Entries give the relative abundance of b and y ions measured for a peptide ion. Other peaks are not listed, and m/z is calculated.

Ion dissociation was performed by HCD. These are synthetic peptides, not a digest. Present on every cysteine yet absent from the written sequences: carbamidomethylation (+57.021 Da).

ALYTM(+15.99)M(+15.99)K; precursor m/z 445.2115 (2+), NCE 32
147.113 86 y1
185.128 57 b2
294.148 59 y2
353.151 24 y5 2+
441.184 29 y3
542.231 78 y4
705.295 100 y5

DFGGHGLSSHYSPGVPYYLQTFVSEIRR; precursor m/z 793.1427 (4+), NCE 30
175.119 13 y1
222.656 3 y3 2+
263.103 6 b2
320.124 2 b3
444.304 3 y3
453.761 1 y7 2+
467.206 1 b14 3+
498.220 35 b10 2+
514.204 7 b5
557.967 8 y13 3+
568.315 4 y9 2+
571.226 7 b6
579.752 17 b11 2+
623.268 31 b12 2+
624.857 4 y10 2+
642.348 6 y16 3+
671.794 2 b13 2+
684.310 6 b7
700.305 10 b14 2+
706.388 11 y11 2+
749.839 7 b15 2+
759.447 2 y6
771.342 4 b8
787.920 7 y12 2+
798.365 2 b16 2+
829.420 3 y21 3+
836.446 100 y13 2+
858.374 11 b9
867.115 1 y22 3+
879.897 2 b17 2+
886.122 4 y23 3+
914.491 17 y15 2+
931.808 3 y24 3+
950.816 2 y25 3+
963.018 94 y16 2+
969.823 6 y26 3+
995.433 10 b10
1006.534 50 y17 2+
1088.065 20 y18 2+
1135.622 2 y9
1156.595 2 y19 2+
1158.496 3 b11
1243.627 1 y21 2+
1245.528 4 b12
1498.671 2 b15
1671.885 1 y13

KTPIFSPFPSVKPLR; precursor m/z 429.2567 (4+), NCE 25
175.119 3 y1
230.150 1 b2
288.203 2 y2
294.181 2 b5 2+
315.196 2 y8 3+
327.203 5 b3
337.697 9 b6 2+
347.547 37 y9 3+
376.557 12 y10 3+
385.256 5 y3
398.756 49 y7 2+
440.287 32 b4
472.290 15 y8 2+
520.816 100 y9 2+
564.332 50 y10 2+
587.355 25 b5
637.866 13 y11 2+
674.387 5 b6
796.504 20 y7

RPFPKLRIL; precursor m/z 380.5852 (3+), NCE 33
132.102 4 y1
201.118 1 b3 2+
245.186 3 y2
254.161 56 b2
257.689 1 y4 2+
321.737 1 y5 2+
370.263 11 y6 2+
401.230 100 b3
401.287 29 y3
443.797 2 y7 2+
448.285 6 b7 2+
492.324 1 y8 2+
498.282 3 b4
504.827 1 b8 2+
514.371 97 y4
626.377 3 b5
642.466 47 y5
739.519 24 y6
886.587 2 y7
983.640 2 y8

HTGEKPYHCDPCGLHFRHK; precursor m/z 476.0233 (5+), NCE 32
147.113 51 y1
239.114 65 b2
296.135 11 b3
362.704 18 y5 2+
384.535 15 y9 3+
409.173 48 b10 3+
422.877 13 y10 3+
425.178 40 b4
440.273 11 y3
447.756 14 y7 2+
475.728 80 b8 2+
521.907 26 y12 3+
527.772 38 y8 2+
553.273 14 b5
576.298 100 y9 2+
587.341 28 y4
613.256 24 b10 2+
633.812 23 y10 2+
724.400 30 y5
782.356 20 y12 2+

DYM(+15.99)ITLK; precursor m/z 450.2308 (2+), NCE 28
147.113 21 y1
260.197 15 y2
279.098 13 b2
311.186 1 y5 2+
361.245 25 y3
392.717 22 y6 2+
426.133 21 b3
474.329 41 y4
539.217 1 b4
621.364 100 y5
640.265 3 b5
784.427 4 y6

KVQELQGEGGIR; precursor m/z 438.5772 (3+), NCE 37
144.605 1 y2 2+
173.116 2 y3 2+
175.119 34 y1
201.627 2 y4 2+
228.171 6 b2
243.140 2 b4 2+
288.203 7 y2
345.224 14 y3
356.229 13 b3
402.246 100 y4
485.272 32 b4
531.289 15 y5
588.310 85 y6
598.356 15 b5
716.369 10 y7
726.414 1 b6
783.436 1 b7
829.453 1 y8

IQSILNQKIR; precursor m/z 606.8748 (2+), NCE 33
175.119 20 y1
242.150 37 b2
288.203 6 y2
329.182 17 b3
386.245 5 y6 2+
416.298 6 y3
442.266 3 b4
442.787 4 y7 2+
486.303 17 y8 2+
544.357 5 y4
550.333 15 y9 2+
658.399 26 y5
771.484 40 y6
884.568 16 y7
971.600 100 y8
1099.658 6 y9

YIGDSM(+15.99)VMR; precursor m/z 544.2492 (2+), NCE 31
175.119 15 y1
277.155 12 b2
552.263 3 y4
639.295 17 y5
754.322 5 y6
811.344 100 y7
924.428 8 y8

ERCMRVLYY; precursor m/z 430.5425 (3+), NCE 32
182.081 97 y1
286.151 6 b2
345.145 6 y2
367.165 88 b5 2+
416.699 60 b6 2+
446.182 2 b3
473.241 100 b7 2+
554.773 33 b8 2+
577.222 5 b4
832.392 3 b6
945.476 9 b7

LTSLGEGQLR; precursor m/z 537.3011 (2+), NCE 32
175.119 6 y1
215.139 21 b2
288.203 3 y2
302.171 4 b3
330.177 1 y6 2+
386.719 3 y7 2+
415.255 1 b4
416.262 2 y3
430.235 1 y8 2+
473.283 24 y4
480.759 1 y9 2+
602.326 15 y5
659.347 100 y6
772.431 25 y7
859.463 87 y8
960.511 18 y9

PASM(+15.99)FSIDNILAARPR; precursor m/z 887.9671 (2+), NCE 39
169.097 100 b2
175.119 84 y1
256.129 87 b3
272.172 74 y2
455.783 61 y8 2+
686.888 25 y12 2+
910.558 63 y8
1025.585 36 y9

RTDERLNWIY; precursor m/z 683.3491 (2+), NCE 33
182.081 17 y1
295.165 14 y2
329.667 19 b5 2+
373.183 100 b3
443.230 28 b7 2+
502.226 17 b4
536.270 51 b8 2+
592.812 71 b9 2+
864.473 15 y6
993.515 72 y7
1108.542 7 y8
1209.590 14 y9

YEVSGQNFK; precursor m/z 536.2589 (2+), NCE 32
147.113 5 y1
293.113 87 b2
294.181 3 y2
392.182 3 b3
408.224 18 y3
536.283 10 y4
593.304 25 y5
664.294 2 b6
680.336 71 y6
779.405 100 y7
908.447 25 y8